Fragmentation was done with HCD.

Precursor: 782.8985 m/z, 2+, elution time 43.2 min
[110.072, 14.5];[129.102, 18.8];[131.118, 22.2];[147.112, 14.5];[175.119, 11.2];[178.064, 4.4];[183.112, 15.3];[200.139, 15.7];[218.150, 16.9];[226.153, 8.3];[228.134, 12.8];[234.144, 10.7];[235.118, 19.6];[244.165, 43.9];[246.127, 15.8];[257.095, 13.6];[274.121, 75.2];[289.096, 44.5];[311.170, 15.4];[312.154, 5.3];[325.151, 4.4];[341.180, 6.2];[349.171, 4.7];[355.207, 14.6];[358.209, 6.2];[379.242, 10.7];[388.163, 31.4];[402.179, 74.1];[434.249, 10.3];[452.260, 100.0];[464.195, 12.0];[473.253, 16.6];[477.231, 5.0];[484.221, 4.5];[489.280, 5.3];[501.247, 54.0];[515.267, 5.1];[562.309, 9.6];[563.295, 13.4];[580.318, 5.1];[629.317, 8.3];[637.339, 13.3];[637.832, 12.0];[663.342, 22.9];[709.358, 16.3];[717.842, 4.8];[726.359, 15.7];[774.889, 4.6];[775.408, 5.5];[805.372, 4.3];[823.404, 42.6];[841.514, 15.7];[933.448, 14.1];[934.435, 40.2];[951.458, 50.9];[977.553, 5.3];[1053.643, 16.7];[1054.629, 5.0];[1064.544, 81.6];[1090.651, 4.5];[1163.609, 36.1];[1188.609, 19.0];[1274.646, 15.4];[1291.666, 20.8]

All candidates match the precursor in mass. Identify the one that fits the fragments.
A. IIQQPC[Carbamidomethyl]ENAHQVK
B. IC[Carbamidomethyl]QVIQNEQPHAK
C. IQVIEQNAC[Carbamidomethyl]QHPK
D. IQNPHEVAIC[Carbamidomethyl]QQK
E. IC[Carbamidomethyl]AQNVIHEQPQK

Answer: B
Series b and y, matched ions: 2 for A, 15 for B, 3 for C, 2 for D and 5 for E.

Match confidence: secure
Assigned peaks: 147.112: y1 | 218.150: y2 | 355.207: y3 | 452.260: y4 | 580.318: y5 | 709.358: y6 | 823.404: y7 | 951.458: y8 | 1064.544: y9 | 1163.609: y10 | 1291.666: y11 | 726.359: y12²⁺ | 274.121: b2 | 402.179: b3 | 501.247: b4 | 129.102: y1-H2O | 200.139: y2-H2O | 434.249: y4-H2O | 563.295: y5-NH3 | 933.448: y8-H2O | 934.435: y8-NH3 | 1274.646: y11-NH3 | 637.339: y11-H2O²⁺ | 717.842: y12-NH3²⁺ | 484.221: b4-NH3 | 246.127: a2 | 473.253: a4 | 228.134: internal QV | 235.118: internal PH | 289.096: internal C[Carbamidomethyl]Q | 388.163: internal C[Carbamidomethyl]QV | 110.072: H immonium